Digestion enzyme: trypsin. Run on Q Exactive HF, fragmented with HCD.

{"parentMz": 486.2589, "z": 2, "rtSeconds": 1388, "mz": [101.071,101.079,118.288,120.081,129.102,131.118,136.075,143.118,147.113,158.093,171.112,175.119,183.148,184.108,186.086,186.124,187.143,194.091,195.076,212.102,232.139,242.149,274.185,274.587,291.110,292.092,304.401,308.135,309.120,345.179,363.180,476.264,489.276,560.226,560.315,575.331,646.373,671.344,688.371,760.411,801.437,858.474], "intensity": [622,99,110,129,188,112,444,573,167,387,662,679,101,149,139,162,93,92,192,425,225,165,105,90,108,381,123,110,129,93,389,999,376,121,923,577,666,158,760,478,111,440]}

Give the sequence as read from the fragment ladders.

The uncharged mass of the precursor at m/z 486.2589 (2+) is 970.503 Da.

y fragments, read from the C-terminus, starting with one water and one proton (19.018):
y1 175.119: +156.101 = R
y2 232.139: +57.020 = G
y3 363.180: +131.041 = M
y4 476.264: +113.084 = L/I
y5 575.331: +99.067 = V
y6 646.373: +71.042 = A
y7 760.411: +114.038 = N
From the last y ion to the whole peptide (MH+): 211.10 = a gap (could be N + P, in either order)

Partial sequence: <gap 211.10>NAVLMGR. L stands for leucine or isoleucine, which have the same mass.

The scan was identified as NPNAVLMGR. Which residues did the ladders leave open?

The gap of 211.10 is NP, calculated 211.096.
Total: 970.502 Da calculated, 970.503 Da from the precursor.

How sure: 99%
Fragment ions: 143.12 internal AV-CO, 158.09 y1-NH3, 171.11 internal AV, 175.12 y1, 184.11 a2, 186.09 internal NA, 194.09 b2-H2O, 195.08 b2-NH3, 212.10 b2, 232.14 y2, 308.14 b3-H2O, 309.12 b3-NH3, 363.18 y3, 476.26 y4, 575.33 y5, 646.37 y6, 760.41 y7